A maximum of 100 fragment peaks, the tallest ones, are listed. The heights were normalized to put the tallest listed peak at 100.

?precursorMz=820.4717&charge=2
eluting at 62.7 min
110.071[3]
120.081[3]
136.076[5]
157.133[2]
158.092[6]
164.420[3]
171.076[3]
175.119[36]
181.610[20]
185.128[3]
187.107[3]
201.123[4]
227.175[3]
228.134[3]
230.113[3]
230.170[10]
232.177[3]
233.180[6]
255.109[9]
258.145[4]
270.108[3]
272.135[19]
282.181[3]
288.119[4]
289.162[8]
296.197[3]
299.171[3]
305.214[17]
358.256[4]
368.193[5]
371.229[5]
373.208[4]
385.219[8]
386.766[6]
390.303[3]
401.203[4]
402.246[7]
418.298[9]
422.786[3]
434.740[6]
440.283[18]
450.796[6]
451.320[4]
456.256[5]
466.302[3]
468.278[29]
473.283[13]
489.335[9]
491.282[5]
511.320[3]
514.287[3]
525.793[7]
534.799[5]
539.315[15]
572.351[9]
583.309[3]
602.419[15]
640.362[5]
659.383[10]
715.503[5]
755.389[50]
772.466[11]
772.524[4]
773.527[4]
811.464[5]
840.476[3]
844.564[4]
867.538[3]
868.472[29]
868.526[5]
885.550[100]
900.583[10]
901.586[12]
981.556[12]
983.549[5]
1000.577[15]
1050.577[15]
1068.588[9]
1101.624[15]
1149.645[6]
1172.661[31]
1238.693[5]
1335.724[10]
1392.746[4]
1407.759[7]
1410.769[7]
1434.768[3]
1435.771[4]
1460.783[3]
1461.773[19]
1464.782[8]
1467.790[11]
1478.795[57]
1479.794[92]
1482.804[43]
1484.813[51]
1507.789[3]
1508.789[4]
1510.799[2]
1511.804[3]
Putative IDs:
1. (+304.21)-YATDLLSVALNR: almost certain
Modified residues: a TMTpro tag on the N-terminus
Elemental formula: C67[13C]7H123N17[15N]2O22
Error: +1.4 ppm
Explained intensity: 51%
Cleavages seen: 11 of 11
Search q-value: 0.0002
From protein: 3-keto-steroid reductase/17-beta-hydroxysteroid dehydrogenase 7 (HSD17B7, P56937)
Location: 198-209
Order not shown by the fragments: none
Explained peaks:
y8 885.550
b4 755.389
y1 175.119
y11 1172.661
b5 868.472
b1 468.278
y2-NH3 272.135
a1 440.283
cleaved tag 305.214
y9 1000.577
b2 539.315
b7-H2O 1050.577
y10 1101.624
y4 473.283
b6 981.556
y7 772.466
y6 659.383
b7 1068.588
y5 572.351
y3-NH3 385.219
y2 289.162
y3 402.246
y1-NH3 158.092
b8-H2O 1149.645
prec-H2O 2+ 811.464
y9-NH3 983.549
int(LSVA) 371.229
imm Y 136.076
y8-NH3 868.526
y4-NH3 456.256
b9 1238.693
b3 640.362
int(SVA) 258.145
int(ATD) 288.119
int(ATDL) 401.203
int(LS) 201.123
int(ATD-H2O) 270.108
y8-H2O 867.538
a2 511.320
a5 840.476
int(AL) 185.128
int(LN) 228.134
int(SV) 187.107
int(ALN) 299.171
int(LL) 227.175
int(AL-CO) 157.133

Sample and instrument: The origin of the sample is Homo sapiens. The sample: material: Merkel cell carcinoma cells. Peptides were produced with trypsin as the protease. MS instrument: Orbitrap Eclipse | fragmentation: HCD.